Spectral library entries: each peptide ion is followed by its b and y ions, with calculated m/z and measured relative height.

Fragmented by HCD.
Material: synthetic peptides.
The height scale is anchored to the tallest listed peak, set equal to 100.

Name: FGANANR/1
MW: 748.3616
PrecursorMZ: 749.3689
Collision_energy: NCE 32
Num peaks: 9
175.119 100 y1
205.097 31 b2
276.134 32 b3
289.162 26 y2
360.199 22 y3
390.177 46 b4
461.214 48 b5
474.242 12 y4
575.257 14 b6

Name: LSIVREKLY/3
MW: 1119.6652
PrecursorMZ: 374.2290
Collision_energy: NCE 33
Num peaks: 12
182.081 98 y1
201.123 53 b2
295.165 28 y2
404.240 14 y6(2+)
413.761 79 b7(2+)
423.260 7 y3
460.782 21 y7(2+)
504.298 60 y8(2+)
708.404 25 y5
807.472 100 y6
826.515 32 b7
920.556 4 y7

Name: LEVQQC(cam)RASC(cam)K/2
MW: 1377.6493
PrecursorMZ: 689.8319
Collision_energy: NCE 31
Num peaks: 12
147.113 15 y1
243.134 100 b2
307.143 10 y2
342.202 22 b3
394.175 12 y3
519.234 13 y8(2+)
568.769 70 y9(2+)
633.290 29 y10(2+)
781.344 30 y6
909.403 57 y7
1037.462 50 y8
1136.530 36 y9

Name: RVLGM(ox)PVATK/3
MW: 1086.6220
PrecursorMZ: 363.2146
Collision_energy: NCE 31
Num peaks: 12
147.113 14 y1
213.645 1 b4(2+)
248.160 12 y2
256.177 6 b2
258.163 5 y5(2+)
287.163 2 b5(2+)
319.198 21 y3
369.261 5 b3
418.266 8 y4
426.282 100 b4
515.319 22 y5
573.318 13 b5

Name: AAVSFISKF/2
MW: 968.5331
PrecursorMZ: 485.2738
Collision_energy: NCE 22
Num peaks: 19
143.081 33 b2
166.086 23 y1
242.150 28 b3
294.181 9 y2
321.186 2 y5(2+)
329.182 12 b4
364.703 1 y6(2+)
381.213 18 y3
402.734 7 b8(2+)
414.237 33 y7(2+)
449.755 2 y8(2+)
494.297 24 y4
589.334 9 b6
641.366 36 y5
676.366 6 b7
728.398 100 y6
804.461 11 b8
827.466 53 y7
898.503 7 y8

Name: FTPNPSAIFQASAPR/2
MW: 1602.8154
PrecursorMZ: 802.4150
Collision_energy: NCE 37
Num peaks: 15
175.119 6 y1
249.123 4 b2
272.172 10 y2
343.209 6 y3
430.241 10 y4
501.278 15 y5
572.809 9 y11(2+)
629.337 20 y6
776.405 57 y7
889.489 27 y8
960.526 25 y9
1047.558 21 y10
1144.611 100 y11
1258.654 10 y12
1355.707 14 y13

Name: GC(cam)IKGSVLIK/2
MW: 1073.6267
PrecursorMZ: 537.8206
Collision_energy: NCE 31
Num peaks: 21
147.113 87 y1
218.059 100 b2
260.197 48 y2
331.143 18 b3
351.684 2 b7(2+)
372.753 9 y7(2+)
373.281 8 y3
408.226 4 b8(2+)
429.295 21 y8(2+)
459.238 2 b4
472.349 2 y4
509.310 14 y9(2+)
516.260 4 b5
559.381 2 y5
603.292 10 b6
616.403 75 y6
702.360 55 b7
744.498 86 y7
815.444 94 b8
857.582 43 y8
928.528 33 b9

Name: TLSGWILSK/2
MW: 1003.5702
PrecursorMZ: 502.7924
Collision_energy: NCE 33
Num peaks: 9
147.113 9 y1
215.139 29 b2
234.145 18 y2
347.229 28 y3
460.313 13 y4
646.392 6 y5
703.414 14 y6
790.446 100 y7
903.530 3 y8

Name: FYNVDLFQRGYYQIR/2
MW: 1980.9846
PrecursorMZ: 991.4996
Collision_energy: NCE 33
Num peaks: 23
175.119 28 y1
288.203 4 y2
311.139 14 b2
416.262 3 y3
425.182 19 b3
524.250 4 b4
579.325 4 y4
615.823 3 y9(2+)
639.277 6 b5
672.365 100 y10(2+)
729.878 4 y11(2+)
742.388 4 y5
752.361 2 b6
779.412 2 y12(2+)
799.410 15 y6
836.434 2 y13(2+)
899.430 2 b7
917.965 2 y14(2+)
1183.589 2 b9
1240.611 2 b10
1403.674 3 b11
1694.796 4 b13
1807.880 3 b14

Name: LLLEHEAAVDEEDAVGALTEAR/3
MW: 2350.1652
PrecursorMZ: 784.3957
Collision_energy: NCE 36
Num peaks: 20
175.119 16 y1
227.175 12 b2
246.156 23 y2
375.199 6 y3
476.246 17 y4
546.290 2 b10(2+)
589.330 17 y5
606.361 5 b5
660.367 13 y6
717.389 100 y7
735.404 10 b6
806.441 16 b7
816.457 28 y8
877.478 28 b8
887.495 11 y9
976.546 19 b9
1002.521 10 y10
1091.573 13 b10
1131.564 2 y11
1464.685 4 b13

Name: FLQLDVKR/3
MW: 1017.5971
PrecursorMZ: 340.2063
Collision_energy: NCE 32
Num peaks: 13
175.119 79 y1
201.645 38 y3(2+)
259.158 10 y4(2+)
261.160 6 b2
303.214 76 y2
315.700 10 y5(2+)
379.730 4 y6(2+)
389.218 4 b3
402.282 76 y3
436.272 2 y7(2+)
517.309 100 y4
630.393 99 y5
758.452 23 y6

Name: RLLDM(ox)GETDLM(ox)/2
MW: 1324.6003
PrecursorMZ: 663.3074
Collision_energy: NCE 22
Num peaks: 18
166.053 88 y1
270.192 2 b2
279.137 31 y2
383.277 10 b3
394.164 11 y3
416.205 2 b7(2+)
495.212 15 y4
498.303 8 b4
524.242 21 b9(2+)
580.784 14 b10(2+)
681.276 5 y6
702.360 3 b6
828.311 3 y7
831.403 26 b7
932.451 20 b8
943.338 7 y8
1047.478 61 b9
1160.562 100 b10

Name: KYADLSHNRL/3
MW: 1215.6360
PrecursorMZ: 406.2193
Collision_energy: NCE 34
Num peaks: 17
132.102 5 y1
270.156 29 y4(2+)
288.203 8 y2
292.166 2 b2
313.672 31 y5(2+)
370.214 17 y6(2+)
402.246 78 y3
427.728 16 y7(2+)
463.246 24 y8(2+)
478.230 13 b4
539.305 60 y4
544.778 12 y9(2+)
591.314 5 b5
626.337 100 y5
739.421 33 y6
854.448 44 y7
925.485 20 y8